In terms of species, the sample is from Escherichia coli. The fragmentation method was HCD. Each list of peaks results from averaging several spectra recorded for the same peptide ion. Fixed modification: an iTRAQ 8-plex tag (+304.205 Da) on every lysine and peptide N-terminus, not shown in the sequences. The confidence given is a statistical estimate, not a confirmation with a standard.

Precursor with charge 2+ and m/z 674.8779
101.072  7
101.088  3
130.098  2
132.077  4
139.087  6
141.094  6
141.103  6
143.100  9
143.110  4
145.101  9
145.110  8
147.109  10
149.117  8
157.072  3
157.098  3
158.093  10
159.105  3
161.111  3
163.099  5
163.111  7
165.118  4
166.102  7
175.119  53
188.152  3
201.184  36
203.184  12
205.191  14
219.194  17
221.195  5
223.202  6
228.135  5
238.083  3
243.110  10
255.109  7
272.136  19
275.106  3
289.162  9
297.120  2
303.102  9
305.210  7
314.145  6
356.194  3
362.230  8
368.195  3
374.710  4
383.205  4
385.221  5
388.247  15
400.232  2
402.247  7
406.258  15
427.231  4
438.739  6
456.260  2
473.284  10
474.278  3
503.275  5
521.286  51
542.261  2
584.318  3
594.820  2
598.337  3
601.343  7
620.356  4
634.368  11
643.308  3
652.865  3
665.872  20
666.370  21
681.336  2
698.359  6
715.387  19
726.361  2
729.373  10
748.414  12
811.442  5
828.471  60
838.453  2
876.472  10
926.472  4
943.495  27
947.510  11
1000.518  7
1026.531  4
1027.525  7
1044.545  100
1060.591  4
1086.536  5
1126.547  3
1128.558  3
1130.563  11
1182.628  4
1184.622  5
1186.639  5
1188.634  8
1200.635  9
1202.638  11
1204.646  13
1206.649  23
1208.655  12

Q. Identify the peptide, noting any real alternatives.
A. TDINQALNR
Confidence in the match: 0.99

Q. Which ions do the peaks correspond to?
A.
828.471 y7
175.119 y1
521.286 b2
943.495 y8
666.370 precursor-NH3++
665.872 precursor-H2O++
715.387 y6
272.136 y2-NH3
406.258 b1
748.414 b4
634.368 b3
947.510 b6
473.284 y4
876.472 b5
243.110 int. NQ
158.093 y1-NH3
289.162 y2
601.343 y5
101.072 immonium Q
305.210 cleaved tag
402.247 y3
698.359 y6-NH3
314.145 int. NQA
228.135 int. IN
385.221 y3-NH3
503.275 b2-H2O
811.442 y7-NH3
427.231 int. INQA
1060.591 b7
926.472 y8-NH3
584.318 y5-NH3
356.194 int. INQ
456.260 y4-NH3

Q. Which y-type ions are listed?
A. y1, y2, y3, y4, y5, y6, y7 and y8.

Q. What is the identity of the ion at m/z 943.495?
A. Peak m/z 943.495 -> y8: the last 8 residues (DINQALNR), charge 1+.